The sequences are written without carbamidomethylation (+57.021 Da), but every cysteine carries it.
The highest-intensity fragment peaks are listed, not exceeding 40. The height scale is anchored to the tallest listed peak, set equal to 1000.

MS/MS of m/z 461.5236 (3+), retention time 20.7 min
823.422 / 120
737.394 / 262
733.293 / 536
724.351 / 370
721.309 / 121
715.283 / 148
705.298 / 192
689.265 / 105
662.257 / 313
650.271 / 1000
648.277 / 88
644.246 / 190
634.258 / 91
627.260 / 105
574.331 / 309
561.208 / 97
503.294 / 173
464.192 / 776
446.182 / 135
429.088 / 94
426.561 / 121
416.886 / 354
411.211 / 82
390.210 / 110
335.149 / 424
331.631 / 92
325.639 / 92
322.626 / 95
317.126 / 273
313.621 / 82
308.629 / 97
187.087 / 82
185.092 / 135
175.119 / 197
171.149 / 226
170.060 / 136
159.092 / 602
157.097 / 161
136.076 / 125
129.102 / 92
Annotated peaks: 159.09 (immonium W), 175.12 (y1), 317.13 (y4-NH3^2+), 322.63 (b5-H2O^2+), 325.64 (y4^2+), 331.63 (b5^2+), 335.15 (y2), 446.18 (b3), 464.19 (y3), 561.21 (b4), 627.26 (y9^2+), 634.26 (a5), 644.25 (b5-H2O), 650.27 (y4), 662.26 (b5), 705.30 (a6), 715.28 (b6-H2O), 721.31 (y5), 733.29 (b6)
Call: [+42.0106]-SCRDTAWECR
Chance of being right: 85%
Could also be: something else - 15%
PTMs: acetylation on the N-terminus; Error: -1.0 ppm; Bond coverage: 8 of 9; Protein: Condensin complex subunit capg-1 (capg-1, G5EFJ4); Species: Caenorhabditis elegans; Observed mass: 1381.549 Da; Order taken from the database: C2-R3

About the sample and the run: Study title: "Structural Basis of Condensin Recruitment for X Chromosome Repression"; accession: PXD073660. The specimen is from Caenorhabditis elegans. The sample: treatment: BS3 cross-linking; dose: 0.5 mM BS3; extract: in-gel trypsin digest of cross-linked bands. Proteolysis: trypsin. Note that the instrument was Orbitrap Ascend.